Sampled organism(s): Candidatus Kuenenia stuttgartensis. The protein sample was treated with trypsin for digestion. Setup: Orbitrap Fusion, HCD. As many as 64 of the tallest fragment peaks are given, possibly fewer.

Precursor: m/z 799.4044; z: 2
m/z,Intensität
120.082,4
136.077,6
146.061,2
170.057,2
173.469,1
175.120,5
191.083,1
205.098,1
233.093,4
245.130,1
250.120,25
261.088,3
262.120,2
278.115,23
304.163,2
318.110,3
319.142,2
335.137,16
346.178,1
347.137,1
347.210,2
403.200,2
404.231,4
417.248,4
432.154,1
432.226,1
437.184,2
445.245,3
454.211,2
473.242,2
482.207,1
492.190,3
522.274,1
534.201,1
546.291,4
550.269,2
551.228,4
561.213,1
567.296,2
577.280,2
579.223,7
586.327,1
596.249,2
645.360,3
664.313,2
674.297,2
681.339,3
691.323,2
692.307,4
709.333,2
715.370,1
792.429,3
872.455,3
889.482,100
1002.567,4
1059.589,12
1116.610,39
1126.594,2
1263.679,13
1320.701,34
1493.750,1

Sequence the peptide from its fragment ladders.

Precursor record: m/z 799.4044 | charge 2+ | neutral mass 1596.794 Da.

y ions, from the C-terminus, starting at water plus a proton (19.018):
y1 175.120: +156.102 = R
y2 304.163: +129.043 = E
y3 417.248: +113.085 = L/I
y4 546.291: +129.043 = E
y5 645.360: +99.069 = V
y6 792.429: +147.069 = F
y7 889.482: +97.053 = P
y8 1002.567: +113.085 = L/I
y9 1059.589: +57.022 = G
y10 1116.610: +57.021 = G
y11 1263.679: +147.069 = F
y12 1320.701: +57.022 = G
Final y -> MH+: 277.10 = a gap that fits N + Y (order open)

b ladder from the N-terminus, baseline proton = 1.007:
b2 278.115: +277.108 = a gap that fits N + Y (order open)
b3 335.137: +57.022 = G
b4 482.207: +147.070 = F
b ion 596.249: +114.042 = perhaps N, or G + G
b ion 709.333: +113.084 = L/I

That gives [277.108 Da]GFGGLPFVELER; these steps do not settle the rest. Any L could be I.

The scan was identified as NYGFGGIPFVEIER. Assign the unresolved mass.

- NY: calculated 277.106, observed 277.108
Whole peptide: calculated 1596.794 Da, measured 1596.794.

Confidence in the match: 99%
Matched peaks:
889.482 → y7+
1116.610 → y10+
1320.701 → y12+
250.120 → a2+
278.115 → b2+
335.137 → b3+
1263.679 → y11+
1059.589 → y9+
579.223 → b6-NH3+
136.077 → immonium Y
175.120 → y1+
1002.567 → y8+
692.307 → b7-NH3+
546.291 → y4+
120.082 → immonium F
417.248 → y3+
261.088 → b2-NH3+
445.245 → y7++
318.110 → b3-NH3+
681.339 → a7+
872.455 → y7-NH3+
792.429 → y6+
645.360 → y5+
709.333 → b7+
454.211 → a4+
473.242 → PFVE internal
319.142 → GFGG internal
691.323 → b7-H2O+
304.163 → y2+
262.120 → GFG internal
596.249 → b6+
245.130 → PF internal
205.098 → GF internal
715.370 → PFVEIE internal
586.327 → PFVEI internal
482.207 → b4+